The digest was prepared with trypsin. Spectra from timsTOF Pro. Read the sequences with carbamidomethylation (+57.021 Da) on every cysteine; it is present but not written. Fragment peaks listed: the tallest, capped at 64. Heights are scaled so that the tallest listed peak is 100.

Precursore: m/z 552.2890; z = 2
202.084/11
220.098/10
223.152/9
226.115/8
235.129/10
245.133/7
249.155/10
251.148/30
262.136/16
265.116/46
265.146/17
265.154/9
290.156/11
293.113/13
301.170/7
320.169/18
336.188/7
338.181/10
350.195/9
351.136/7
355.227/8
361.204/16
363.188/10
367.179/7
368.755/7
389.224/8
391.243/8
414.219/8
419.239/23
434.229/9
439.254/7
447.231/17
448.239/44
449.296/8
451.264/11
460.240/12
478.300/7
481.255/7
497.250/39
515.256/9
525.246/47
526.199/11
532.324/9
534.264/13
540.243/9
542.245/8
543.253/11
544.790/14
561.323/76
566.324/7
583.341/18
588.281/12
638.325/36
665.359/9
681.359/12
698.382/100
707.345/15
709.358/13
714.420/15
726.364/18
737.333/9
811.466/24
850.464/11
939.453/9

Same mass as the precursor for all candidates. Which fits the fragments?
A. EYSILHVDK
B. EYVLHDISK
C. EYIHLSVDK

Answer: C
Matched ions (b and y): 4 for A, 2 for B and 8 for C.

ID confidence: 0.99
Fragment annotation:
internal IH	251.148
y2	262.136
a2	265.116
b2	293.113
internal HLS-H2O	320.169
internal HLS	338.181
y3	361.204
y4	448.239
internal IHLS	451.264
a4	515.256
b4-H2O	525.246
b4	543.253
y5	561.323
b5-H2O	638.325
y6-NH3	681.359
y6	698.382
y7	811.466
b8-H2O	939.453